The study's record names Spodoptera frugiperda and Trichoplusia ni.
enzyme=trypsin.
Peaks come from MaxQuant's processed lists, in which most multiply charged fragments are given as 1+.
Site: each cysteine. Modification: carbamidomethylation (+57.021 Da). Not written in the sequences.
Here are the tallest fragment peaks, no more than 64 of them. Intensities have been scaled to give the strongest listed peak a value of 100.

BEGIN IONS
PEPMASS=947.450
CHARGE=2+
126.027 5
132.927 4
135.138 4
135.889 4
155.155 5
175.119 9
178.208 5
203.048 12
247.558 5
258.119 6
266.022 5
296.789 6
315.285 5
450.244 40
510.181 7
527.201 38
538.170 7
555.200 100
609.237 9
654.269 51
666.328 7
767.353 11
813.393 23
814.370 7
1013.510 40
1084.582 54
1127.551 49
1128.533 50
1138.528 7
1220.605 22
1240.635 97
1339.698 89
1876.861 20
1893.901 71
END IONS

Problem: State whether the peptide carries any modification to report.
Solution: The answer is yes: acetylation on the N-terminus.

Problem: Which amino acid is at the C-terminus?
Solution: Arginine, written R.

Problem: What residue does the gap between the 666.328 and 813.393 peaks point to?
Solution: A difference of 147.065 is observed; it matches phenylalanine (F), residue mass 147.068.

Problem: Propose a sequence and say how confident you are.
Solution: [+42.0106]-CTNHVINSIFTDFQR [99%]

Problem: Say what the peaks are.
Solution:
175.119 → y1
203.048 → b1
450.244 → y3
527.201 → a4
538.170 → b4-NH3
555.200 → b4
654.269 → b5
666.328 → y5
767.353 → b6
813.393 → y6
1013.510 → y8
1127.551 → y9
1240.635 → y10
1339.698 → y11
1893.901 → precursor

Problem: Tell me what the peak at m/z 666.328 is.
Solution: The ion observed at m/z 666.328 is y5. It represents the last 5 residues (TDFQR), charge 1+.

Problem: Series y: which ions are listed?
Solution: y1, y3, y5, y6, y8, y9, y10 and y11.

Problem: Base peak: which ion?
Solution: The signal at m/z 555.200 corresponds to b4, namely the first 4 residues (CTNH), charge 1+.